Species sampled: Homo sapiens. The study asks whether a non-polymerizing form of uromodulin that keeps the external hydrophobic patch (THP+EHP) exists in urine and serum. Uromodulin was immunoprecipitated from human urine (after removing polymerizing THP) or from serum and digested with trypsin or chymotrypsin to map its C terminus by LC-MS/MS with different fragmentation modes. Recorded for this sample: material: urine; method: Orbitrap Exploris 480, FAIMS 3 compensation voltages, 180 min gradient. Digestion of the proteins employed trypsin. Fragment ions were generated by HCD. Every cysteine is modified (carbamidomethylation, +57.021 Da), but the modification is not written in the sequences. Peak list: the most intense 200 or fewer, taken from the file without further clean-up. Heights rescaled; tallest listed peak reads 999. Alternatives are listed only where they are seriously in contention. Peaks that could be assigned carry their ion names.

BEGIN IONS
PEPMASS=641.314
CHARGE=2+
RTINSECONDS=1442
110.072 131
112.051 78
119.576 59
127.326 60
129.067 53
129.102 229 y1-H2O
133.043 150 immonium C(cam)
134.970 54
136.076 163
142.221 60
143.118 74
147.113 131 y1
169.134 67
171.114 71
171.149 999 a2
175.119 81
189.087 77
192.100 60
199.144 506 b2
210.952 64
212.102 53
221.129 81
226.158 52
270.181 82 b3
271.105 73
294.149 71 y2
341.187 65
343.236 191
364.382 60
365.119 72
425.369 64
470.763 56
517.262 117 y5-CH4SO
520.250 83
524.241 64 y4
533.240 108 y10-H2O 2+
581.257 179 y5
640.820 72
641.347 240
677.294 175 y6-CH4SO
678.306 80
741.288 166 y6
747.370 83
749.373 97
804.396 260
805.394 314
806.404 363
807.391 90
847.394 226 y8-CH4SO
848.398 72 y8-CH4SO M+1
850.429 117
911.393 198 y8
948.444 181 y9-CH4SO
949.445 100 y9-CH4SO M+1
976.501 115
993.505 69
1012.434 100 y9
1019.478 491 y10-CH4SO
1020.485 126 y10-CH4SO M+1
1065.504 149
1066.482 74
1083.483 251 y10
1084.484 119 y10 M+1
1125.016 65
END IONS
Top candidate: VVATGLCGTEM[Oxidation]K
Estimated confidence: 0.99
Modified residues: oxidation on M11 | Chemical formula: C52H92N14O19S2 | Calculated monoisotopic mass: 1280.6105 Da | Cleavages seen: 8 of 11